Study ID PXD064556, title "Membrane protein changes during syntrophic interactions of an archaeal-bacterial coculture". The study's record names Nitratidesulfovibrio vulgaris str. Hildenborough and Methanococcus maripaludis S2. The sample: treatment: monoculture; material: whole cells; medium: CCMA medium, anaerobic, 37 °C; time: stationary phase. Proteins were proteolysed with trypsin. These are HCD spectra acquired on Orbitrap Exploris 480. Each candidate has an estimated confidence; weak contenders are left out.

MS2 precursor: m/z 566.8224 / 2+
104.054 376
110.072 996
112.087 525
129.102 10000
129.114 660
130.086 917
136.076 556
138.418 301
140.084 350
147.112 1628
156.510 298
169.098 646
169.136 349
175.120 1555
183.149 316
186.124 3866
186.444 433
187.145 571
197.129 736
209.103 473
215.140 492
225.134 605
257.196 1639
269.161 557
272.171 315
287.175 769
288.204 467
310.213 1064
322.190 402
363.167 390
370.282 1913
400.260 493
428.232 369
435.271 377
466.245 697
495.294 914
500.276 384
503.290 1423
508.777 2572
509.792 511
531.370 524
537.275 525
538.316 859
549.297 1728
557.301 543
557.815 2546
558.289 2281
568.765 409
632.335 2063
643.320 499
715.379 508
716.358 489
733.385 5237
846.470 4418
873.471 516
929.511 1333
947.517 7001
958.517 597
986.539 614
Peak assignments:
m/z 947.517: y8
m/z 733.385: y6
m/z 846.470: y7
m/z 186.124: b2
m/z 557.815: p-H2O++
m/z 632.335: y5
m/z 175.120: y1
m/z 503.290: y4
m/z 929.511: y8-H2O
m/z 538.316: y9++
m/z 287.175: b3
m/z 197.129: int. TL-H2O
m/z 129.114: immonium R
m/z 169.098: b2-NH3
m/z 958.517: b9
m/z 187.145: int. TL-CO
m/z 269.161: b3-H2O
m/z 112.087: immonium R-NH3
m/z 715.379: y6-H2O
m/z 400.260: b4
m/z 215.140: int. TL
m/z 716.358: y6-NH3
m/z 288.204: y2
Sequence: GKTLTESQIR
Match probability: 99%
Modified residues: none
Formula: C47H85N15O17
Monoisotopic mass: 1131.6248 Da
Precursor mass error: +4.8 ppm
Cleavages seen: 8 of 9
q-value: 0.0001
Precursor neutral mass: 1131.630 Da
Stretches of unproven order: S7-Q8